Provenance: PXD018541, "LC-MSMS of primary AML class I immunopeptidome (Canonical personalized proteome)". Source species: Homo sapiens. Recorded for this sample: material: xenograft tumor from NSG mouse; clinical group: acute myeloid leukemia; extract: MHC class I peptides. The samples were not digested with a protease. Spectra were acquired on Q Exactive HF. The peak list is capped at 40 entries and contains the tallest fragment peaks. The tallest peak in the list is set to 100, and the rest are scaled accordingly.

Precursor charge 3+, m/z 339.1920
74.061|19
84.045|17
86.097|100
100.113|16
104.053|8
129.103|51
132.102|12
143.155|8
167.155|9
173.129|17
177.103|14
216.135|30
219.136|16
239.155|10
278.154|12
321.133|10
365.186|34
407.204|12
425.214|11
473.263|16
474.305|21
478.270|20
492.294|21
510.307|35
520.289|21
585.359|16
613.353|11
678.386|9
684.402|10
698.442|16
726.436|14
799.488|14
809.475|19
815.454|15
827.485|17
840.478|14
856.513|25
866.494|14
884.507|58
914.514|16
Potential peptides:
1. TVHSIISKM 0.99
Mods: none
Molecular formula: C44H78N12O13S
Explained intensity: 35%
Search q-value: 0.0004
Measured neutral mass: 1014.554 Da
Peak identities: 278.154 is y2, 365.186 is y3, 478.270 is y4, 678.386 is y6, 914.514 is y8, 425.214 is b4, 407.204 is b4-H2O, 520.289 is b5-H2O, 74.061 is a1, 173.129 is a2, 86.097 is immonium L/I, 104.053 is immonium M